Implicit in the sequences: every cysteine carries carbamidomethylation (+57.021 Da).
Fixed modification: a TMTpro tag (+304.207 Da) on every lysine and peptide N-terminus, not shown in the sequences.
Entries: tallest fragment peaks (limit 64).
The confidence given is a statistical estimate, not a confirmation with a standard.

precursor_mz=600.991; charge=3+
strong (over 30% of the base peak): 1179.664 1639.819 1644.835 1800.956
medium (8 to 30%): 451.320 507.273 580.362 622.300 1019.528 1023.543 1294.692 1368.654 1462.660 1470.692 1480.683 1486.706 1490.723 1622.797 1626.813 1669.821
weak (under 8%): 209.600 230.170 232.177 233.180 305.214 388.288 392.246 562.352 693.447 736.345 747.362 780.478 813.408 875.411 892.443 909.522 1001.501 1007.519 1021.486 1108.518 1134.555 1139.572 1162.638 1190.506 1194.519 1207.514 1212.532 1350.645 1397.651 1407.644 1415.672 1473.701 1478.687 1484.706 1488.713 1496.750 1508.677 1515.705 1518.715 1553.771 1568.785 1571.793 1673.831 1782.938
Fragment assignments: y1 +K 451.320; y2 +E 580.362; y3 +L 693.447; y4 +S 780.478; y5 +E 909.522; y7 +NR 1179.664; y8 +D 1294.692; b1 +S 392.246; b2 +D 507.273; b3 +D 622.300; b4 +N 736.345; b5 +R 892.443; b6 +E 1021.486; b7 +S 1108.518; b9 +LE 1350.645; y2-H2O 562.352; y7-NH3 1162.638; b5-NH3 875.411; prec 1800.956; whole tag 305.214
Suggested sequence: SDDNRESLEK - 0.99
Mods: only the fixed ones
Molecular formula: C62[13C]14H127N17[15N]4O28
Explained intensity: 36%
Bonds covered: 9 of 9
Precursor neutral mass: 1799.951 Da
Order not shown by the fragments: none

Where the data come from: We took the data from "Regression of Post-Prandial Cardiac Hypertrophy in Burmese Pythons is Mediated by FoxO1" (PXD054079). Taxonomy: Python bivittatus. Recorded for this sample: material: heart ventricle tissue; mixed: pooled feeding timepoints (TMT multiplex). Proteins were proteolysed with trypsin. The mass spectrometer was Q Exactive HF-X. The software merged each recognised isotope cluster into one peak at charge 1.